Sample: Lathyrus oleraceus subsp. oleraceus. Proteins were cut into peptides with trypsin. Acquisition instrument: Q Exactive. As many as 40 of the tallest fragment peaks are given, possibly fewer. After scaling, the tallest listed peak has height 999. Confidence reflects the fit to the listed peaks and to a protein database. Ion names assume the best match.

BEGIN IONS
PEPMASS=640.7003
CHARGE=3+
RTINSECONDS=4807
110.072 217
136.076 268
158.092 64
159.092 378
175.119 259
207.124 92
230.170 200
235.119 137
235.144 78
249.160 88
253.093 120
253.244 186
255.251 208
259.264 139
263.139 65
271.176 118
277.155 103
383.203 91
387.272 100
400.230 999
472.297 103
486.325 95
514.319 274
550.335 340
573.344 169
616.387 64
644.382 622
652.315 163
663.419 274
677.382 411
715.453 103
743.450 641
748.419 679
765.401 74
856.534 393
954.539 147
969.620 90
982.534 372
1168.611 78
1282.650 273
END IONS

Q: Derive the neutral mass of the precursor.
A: 1919.079 Da [(m/z − 1.00728) × 3].

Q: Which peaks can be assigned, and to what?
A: 175.119 is y(1) +R | 400.230 is y(4) +PAG | 652.315 is y(6) +HD | 765.401 is y(7) +L | 383.203 is y(7) 2+ | 472.297 is b(2) +(+229.16)-LE | 573.344 is b(3) +T | 644.382 is b(4) +A | 743.450 is b(5) +V | 856.534 is b(6) +L | 969.620 is b(7) +L | 158.092 is y(1)-NH3 | 616.387 is a(4) | 715.453 is a(5) | 253.093 is HD internal | 110.072 is imm. H | 159.092 is imm. W | 230.170 is whole tag

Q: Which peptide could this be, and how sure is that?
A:
#1 (+229.16)-LETAVLLWLHDPAGR (confidence 0.99)